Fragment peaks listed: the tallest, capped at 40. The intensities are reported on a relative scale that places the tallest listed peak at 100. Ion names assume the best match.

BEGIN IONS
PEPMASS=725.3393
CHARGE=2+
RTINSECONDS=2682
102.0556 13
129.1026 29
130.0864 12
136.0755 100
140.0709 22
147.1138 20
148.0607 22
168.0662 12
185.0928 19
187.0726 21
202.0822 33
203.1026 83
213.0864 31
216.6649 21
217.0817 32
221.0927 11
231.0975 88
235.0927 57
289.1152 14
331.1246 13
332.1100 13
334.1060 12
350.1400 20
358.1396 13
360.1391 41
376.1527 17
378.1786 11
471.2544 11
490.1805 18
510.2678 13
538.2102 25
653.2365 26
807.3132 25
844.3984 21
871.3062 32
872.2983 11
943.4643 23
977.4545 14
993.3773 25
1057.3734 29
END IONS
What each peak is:
y1	148.0607
y2	235.0927
y9	977.4545
b2	231.0975
b3	360.1391
b7	844.3984
b8	943.4643
y2-H2O	217.0817
y3-H2O	331.1246
y3-NH3	332.1100
y5-NH3	490.1805
b2-H2O	213.0864
a2	203.1026
int SN	202.0822
int SNS	289.1152
int NKEV	471.2544
immonium E	102.0556
First choice: TEELNKEVASNSE
Est. probability: 99%
Close rivals: none
Modified residues: none; Formula: C58H96N16O27; Mass error: +0.7 ppm; Share of listed intensity explained: 50%; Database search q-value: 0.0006; Protein: Keratin, type I cytoskeletal 16 (KRT16, P08779); Organism: Homo sapiens; Neutral mass: 1448.664 Da; Specificity: one end was not made by the enzyme

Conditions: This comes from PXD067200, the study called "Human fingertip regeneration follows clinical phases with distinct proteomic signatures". Material from Homo sapiens was analysed. Experimental condition: material: wound fluid; clinical group: fingertip amputation wound; treatment: silicone finger cap. Digestion: trypsin. Note that the instrument was Q Exactive HF.